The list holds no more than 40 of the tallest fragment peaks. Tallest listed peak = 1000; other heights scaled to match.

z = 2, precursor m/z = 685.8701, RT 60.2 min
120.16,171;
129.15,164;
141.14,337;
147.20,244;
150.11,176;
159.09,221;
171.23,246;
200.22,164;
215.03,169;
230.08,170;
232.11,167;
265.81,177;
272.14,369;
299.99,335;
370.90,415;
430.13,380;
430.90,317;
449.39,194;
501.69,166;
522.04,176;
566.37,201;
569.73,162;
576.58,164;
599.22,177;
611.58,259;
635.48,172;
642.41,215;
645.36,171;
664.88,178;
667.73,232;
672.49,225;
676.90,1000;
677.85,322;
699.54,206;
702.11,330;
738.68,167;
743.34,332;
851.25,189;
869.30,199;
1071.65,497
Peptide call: IWAGTVAIEPDAK
ID confidence: 99%
Modified residues: none | Formula: C63H99N15O19 | Theoretical neutral mass: 1369.7242 Da | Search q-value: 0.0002 | Neutral mass: 1369.726 Da
Fragment assignments: y1 147.20, y4 430.13, y6 672.49, y7 743.34, y11 1071.65, b2 299.99, b7 699.54, y1-H2O 129.15, y2-H2O 200.22, a2 272.14, parent-H2O 2+ 676.90, imm(W) 159.09

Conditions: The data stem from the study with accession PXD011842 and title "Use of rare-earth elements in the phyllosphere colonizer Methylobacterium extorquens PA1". Sampled organism(s): Methylorubrum extorquens PA1. Recorded for this sample: strain: PA1; material: bacterial cells; setting: in planta (Arabidopsis thaliana phyllosphere). Digestion enzyme: trypsin. The mass spectrometer used was Orbitrap Fusion, with HCD as the fragmentation method. Fragment tolerance: 0.5 m/z.